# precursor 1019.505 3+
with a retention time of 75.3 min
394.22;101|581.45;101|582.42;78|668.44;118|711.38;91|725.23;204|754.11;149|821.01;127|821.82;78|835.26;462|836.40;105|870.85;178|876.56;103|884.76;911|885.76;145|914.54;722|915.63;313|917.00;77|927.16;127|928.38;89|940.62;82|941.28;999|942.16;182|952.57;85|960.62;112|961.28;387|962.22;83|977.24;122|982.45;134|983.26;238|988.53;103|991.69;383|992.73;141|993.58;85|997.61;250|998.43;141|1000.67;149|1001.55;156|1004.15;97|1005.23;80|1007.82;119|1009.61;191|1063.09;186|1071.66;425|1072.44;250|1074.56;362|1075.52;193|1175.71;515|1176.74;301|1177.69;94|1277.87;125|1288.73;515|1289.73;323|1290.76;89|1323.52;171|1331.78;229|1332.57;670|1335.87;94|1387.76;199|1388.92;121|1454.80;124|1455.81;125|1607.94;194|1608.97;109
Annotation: {"914.54": "y9", "1074.56": "y10", "1175.71": "y11", "1288.73": "y12", "1387.76": "y13", "1607.94": "y15", "1332.57": "y23²⁺", "394.22": "b4", "754.11": "b13²⁺", "835.26": "b14²⁺", "884.76": "b15²⁺", "941.28": "b16²⁺", "1277.87": "b22²⁺", "1455.81": "y26-H2O²⁺", "983.26": "b17-H2O²⁺", "1063.09": "b18-H2O²⁺", "915.63": "y9 M+1", "1075.52": "y10 M+1", "1176.74": "y11 M+1", "1289.73": "y12 M+1", "1388.92": "y13 M+1", "1608.97": "y15 M+1"}
Candidate sequences:
  KAGHPFMWN(deam)EHLGYVLTC(cam)PSNLGTGLR - about even
  KAGHPFMWNEHLGYVLTC(cam)PSNLGTGLR as its M+1 isotope - about even
A deamidated peptide is hard to tell from a heavier isotope of the unmodified one.

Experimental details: In terms of species, the sample is from Mus musculus. The digesting enzyme was trypsin. Acquisition details: instrument LTQ Orbitrap Elite, fragmentation CID. MS2 resolution: low (0.5 m/z tolerance).